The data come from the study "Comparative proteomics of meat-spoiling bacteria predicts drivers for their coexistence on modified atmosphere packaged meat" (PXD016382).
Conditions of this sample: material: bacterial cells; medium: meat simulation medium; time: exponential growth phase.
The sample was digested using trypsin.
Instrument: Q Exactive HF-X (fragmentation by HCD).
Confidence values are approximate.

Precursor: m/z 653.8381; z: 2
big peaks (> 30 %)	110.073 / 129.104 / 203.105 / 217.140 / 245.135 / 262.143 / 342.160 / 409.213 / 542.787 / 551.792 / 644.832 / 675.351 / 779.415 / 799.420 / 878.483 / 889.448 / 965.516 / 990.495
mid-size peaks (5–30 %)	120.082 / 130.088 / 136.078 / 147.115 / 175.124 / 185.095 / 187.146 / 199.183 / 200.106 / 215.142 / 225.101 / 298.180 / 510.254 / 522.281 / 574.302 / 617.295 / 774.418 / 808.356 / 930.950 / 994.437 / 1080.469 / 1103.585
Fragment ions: 175.124 -> y1 +R, 779.415 -> y7, 878.483 -> y8 +V, 965.516 -> y9 +S, 551.792 -> y10(2+) +H, 342.160 -> b3 +FGH, 542.787 -> y10-H2O(2+), 510.254 -> b5-H2O, 644.832 -> parent-H2O(2+), 110.073 -> imm H, 120.082 -> imm F, 136.078 -> imm Y
Interpretation: FGHSVGAYEIAR 90%
Calculated monoisotopic mass: 1305.6466 Da | Precursor mass error: +11.5 ppm | Bonds covered: 5 of 11 | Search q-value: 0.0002 | Order not shown by the fragments: F1-G2, G6-A11
Another precursor seems to contribute: TTITDVTAEQAR/2 at m/z 653.34, with 203.105 -> b2, 574.302 -> y5, 675.351 -> y6, 774.418 -> y7, 889.448 -> y8, 990.495 -> y9, 1103.585 -> y10